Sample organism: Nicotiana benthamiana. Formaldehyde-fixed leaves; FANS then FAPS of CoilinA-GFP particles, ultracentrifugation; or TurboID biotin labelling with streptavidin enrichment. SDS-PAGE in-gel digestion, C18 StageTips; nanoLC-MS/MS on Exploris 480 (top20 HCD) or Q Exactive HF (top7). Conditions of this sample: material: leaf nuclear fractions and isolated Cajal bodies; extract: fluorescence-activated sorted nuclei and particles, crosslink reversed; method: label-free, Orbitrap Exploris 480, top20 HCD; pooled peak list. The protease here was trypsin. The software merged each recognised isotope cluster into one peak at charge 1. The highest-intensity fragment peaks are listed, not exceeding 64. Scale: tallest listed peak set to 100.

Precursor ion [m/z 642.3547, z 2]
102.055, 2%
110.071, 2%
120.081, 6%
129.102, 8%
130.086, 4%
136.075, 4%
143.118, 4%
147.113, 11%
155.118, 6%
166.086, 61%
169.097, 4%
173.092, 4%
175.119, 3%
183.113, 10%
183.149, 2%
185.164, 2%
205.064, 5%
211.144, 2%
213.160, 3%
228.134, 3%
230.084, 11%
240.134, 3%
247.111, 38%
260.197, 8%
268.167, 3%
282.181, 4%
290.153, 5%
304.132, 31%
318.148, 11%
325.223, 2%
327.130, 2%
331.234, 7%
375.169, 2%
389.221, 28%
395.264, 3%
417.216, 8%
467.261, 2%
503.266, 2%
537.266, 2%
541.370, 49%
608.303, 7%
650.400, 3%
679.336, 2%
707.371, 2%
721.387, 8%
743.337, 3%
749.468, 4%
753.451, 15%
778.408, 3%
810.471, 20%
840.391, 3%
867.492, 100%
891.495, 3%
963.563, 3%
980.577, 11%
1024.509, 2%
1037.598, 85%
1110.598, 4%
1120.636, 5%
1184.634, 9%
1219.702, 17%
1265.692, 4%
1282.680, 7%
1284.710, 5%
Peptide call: VM[Oxidation]GIGGPDPLALK (confidence 99%)
Mods: oxidation on M2
Calculated monoisotopic mass: 1282.6955 Da
Error: -0.5 ppm
Matched intensity: 72%
Annotation: 129.10 is y1-H2O, 130.09 is y1-NH3, 147.11 is y1, 183.11 is b2-CH4SO, 183.15 is int. PL-CO, 205.06 is int. M[Oxidation]G, 211.14 is int. PL, 228.13 is int. GIG, 240.13 is b3-CH4SO, 247.11 is b2, 260.20 is y2, 282.18 is int. PLA, 304.13 is b3, 318.15 is int. M[Oxidation]GI, 327.13 is int. GGPD, 331.23 is y3, 375.17 is int. M[Oxidation]GIG, 389.22 is a4, 395.26 is int. PLAL, 417.22 is b4, 467.26 is b6-CH4SO, 541.37 is y5, 679.34 is b8-CH4SO, 743.34 is b8, 753.45 is y7, 810.47 is y8, 840.39 is b9, 867.49 is y9, 980.58 is y10, 1024.51 is b11, 1037.60 is y11, 1120.64 is y12-CH4SO, 1184.63 is y12